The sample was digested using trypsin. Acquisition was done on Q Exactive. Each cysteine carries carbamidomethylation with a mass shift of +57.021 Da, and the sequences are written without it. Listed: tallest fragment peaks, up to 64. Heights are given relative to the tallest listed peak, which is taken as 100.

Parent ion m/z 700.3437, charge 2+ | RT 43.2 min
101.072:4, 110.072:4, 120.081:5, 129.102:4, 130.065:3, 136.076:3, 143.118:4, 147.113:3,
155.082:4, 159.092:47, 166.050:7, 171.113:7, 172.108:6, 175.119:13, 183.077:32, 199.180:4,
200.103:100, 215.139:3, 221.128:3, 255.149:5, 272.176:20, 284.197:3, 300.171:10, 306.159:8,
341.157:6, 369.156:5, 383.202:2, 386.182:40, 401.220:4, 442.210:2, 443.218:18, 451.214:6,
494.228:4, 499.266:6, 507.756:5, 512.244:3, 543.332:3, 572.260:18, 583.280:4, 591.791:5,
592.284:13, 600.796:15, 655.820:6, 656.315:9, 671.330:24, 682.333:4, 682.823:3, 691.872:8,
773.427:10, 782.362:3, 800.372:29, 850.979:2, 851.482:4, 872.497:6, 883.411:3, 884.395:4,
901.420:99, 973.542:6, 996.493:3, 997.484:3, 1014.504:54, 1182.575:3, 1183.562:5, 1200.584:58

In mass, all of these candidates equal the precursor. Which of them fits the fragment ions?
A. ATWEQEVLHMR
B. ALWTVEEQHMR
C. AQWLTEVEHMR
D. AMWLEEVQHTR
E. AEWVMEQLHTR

AQWLTEVEHMR (C).

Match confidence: almost certain
What each peak is: 175.119 is y1 +R; 306.159 is y2 +M; 443.218 is y3 +H; 572.260 is y4 +E; 671.330 is y5 +V; 800.372 is y6 +E; 901.420 is y7 +T; 451.214 is y7^2+; 1014.504 is y8 +L; 507.756 is y8^2+; 1200.584 is y9 +W; 600.796 is y9^2+; 200.103 is b2 +AQ; 386.182 is b3 +W; 499.266 is b4 +L; 782.362 is y6-18; 883.411 is y7-18; 884.395 is y7-17; 442.210 is y7-18^2+; 996.493 is y8-18; 997.484 is y8-17; 1182.575 is y9-18; 1183.562 is y9-17; 591.791 is y9-18^2+; 592.284 is y9-17^2+; 655.820 is y10-18^2+; 656.315 is y10-17^2+; 183.077 is b2-17; 369.156 is b3-17; 172.108 is a2; 215.139 is int LT; 272.176 is int WL-28; 300.171 is int WL; 383.202 is int WLT-18; 401.220 is int WLT; 101.072 is immonium Q; 110.072 is immonium H; 159.092 is immonium W